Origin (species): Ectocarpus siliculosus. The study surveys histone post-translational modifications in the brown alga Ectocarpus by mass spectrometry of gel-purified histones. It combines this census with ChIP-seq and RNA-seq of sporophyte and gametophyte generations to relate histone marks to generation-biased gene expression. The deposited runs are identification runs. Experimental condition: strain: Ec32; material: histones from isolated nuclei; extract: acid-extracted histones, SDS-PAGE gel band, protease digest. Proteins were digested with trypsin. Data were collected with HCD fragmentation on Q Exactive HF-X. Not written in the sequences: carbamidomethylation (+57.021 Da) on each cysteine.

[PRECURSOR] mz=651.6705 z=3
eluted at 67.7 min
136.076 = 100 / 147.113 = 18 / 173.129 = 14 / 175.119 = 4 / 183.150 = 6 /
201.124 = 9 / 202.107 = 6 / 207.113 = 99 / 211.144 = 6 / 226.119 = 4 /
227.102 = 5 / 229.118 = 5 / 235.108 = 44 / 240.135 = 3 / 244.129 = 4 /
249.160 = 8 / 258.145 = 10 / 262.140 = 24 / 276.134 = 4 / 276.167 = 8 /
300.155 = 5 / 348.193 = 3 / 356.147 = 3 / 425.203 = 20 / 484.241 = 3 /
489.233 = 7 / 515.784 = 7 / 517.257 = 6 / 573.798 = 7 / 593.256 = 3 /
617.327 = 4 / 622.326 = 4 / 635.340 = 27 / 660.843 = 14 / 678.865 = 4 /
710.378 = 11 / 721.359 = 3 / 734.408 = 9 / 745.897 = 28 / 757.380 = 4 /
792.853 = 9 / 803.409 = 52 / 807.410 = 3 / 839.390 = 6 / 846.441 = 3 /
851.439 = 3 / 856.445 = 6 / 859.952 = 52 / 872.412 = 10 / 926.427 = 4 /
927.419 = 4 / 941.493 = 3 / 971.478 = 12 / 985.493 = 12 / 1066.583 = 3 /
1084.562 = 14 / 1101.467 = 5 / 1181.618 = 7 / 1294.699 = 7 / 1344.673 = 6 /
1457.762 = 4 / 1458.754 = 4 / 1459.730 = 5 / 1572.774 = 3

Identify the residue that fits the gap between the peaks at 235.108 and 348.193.
They sit 113.085 apart, and that matches leucine or isoleucine (L/I) (residue mass 113.084).

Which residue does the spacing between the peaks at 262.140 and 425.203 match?
The match is tyrosine (Y): gap 163.063, residue mass 163.063.

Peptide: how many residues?
Residue count: 17.

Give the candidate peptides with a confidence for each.
AYLDAVSERVDVPLYDK, 99%

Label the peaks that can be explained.
136.076,imm(Y)
207.113,a2
803.409,y14 2+
859.952,y15 2+
235.108,b2
745.897,y13 2+
635.340,y5
262.140,y2
425.203,y3
147.113,y1
660.843,y11 2+
710.378,y12 2+
258.145,AVS internal
734.408,y6
201.124,LD-CO internal
489.233,PLYD internal
211.144,PL internal
183.150,PL-CO internal
229.118,LD internal
300.155,LDA internal
244.129,y2-H2O
617.327,y10 2+
851.439,y15-NH3 2+
846.441,b15 2+
348.193,b3
240.135,AVS-H2O internal

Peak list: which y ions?
y1, y2, y3, y5, y6, y10, y11, y12, y13, y14 and y15.